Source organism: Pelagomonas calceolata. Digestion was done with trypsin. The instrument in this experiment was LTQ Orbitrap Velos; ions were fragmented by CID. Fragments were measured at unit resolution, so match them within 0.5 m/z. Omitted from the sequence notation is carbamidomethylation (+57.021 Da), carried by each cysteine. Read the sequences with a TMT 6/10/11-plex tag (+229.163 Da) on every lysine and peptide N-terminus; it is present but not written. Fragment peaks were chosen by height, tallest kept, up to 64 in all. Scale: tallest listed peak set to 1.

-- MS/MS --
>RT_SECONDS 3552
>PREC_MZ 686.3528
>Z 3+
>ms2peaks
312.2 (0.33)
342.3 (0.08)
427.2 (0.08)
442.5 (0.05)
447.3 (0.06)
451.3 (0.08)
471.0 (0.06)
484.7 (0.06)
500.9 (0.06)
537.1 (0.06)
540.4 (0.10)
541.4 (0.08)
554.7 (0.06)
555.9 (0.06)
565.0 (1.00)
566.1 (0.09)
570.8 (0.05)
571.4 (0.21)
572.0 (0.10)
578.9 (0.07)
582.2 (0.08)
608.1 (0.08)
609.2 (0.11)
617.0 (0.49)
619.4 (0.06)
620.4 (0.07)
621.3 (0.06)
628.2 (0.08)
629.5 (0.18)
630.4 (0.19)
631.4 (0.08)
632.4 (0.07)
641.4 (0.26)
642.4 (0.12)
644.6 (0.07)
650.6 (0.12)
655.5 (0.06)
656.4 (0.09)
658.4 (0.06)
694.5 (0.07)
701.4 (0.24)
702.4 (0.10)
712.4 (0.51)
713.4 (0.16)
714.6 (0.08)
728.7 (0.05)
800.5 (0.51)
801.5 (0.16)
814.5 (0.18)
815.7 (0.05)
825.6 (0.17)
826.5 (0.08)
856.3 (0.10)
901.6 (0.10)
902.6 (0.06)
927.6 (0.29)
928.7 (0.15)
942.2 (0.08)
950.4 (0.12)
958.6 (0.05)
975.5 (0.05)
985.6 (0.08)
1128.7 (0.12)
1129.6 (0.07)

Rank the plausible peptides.
1) VWDAVTGNCLATLDHR (prob. 99%)

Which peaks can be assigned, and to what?
y(6) at 712.4, b(5) at 800.5, b(9)++ at 617.0, y(2) at 312.2, y(5) at 641.4, b(4) at 701.4, b(3) at 630.4, y(11)++ at 629.5, y(7) at 825.6, b(5) iso1 at 801.5, y(6) iso1 at 713.4, y(5) iso1 at 642.4, y(4) at 540.4, b(4) iso1 at 702.4, b(6) at 901.6, y(7) iso1 at 826.5, y(3) at 427.2, b(9)-H2O++ at 608.1, y(8) at 985.6, b(3) iso1 at 631.4, b(15)++ at 942.2, y(10)++ at 578.9, y(11)-H2O++ at 620.4, y(6)-H2O at 694.5, b(6) iso1 at 902.6, b(8)++ at 537.1, b(7) at 958.6

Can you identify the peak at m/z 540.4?
The peak at m/z 540.4 is y(4): the last 4 residues (LDHR), charge 1+.

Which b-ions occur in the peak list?
b3, b4, b5, b6, b7, b8, b9 and b15.

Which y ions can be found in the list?
y2, y3, y4, y5, y6, y7, y8, y10 and y11.

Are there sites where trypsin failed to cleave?
Zero.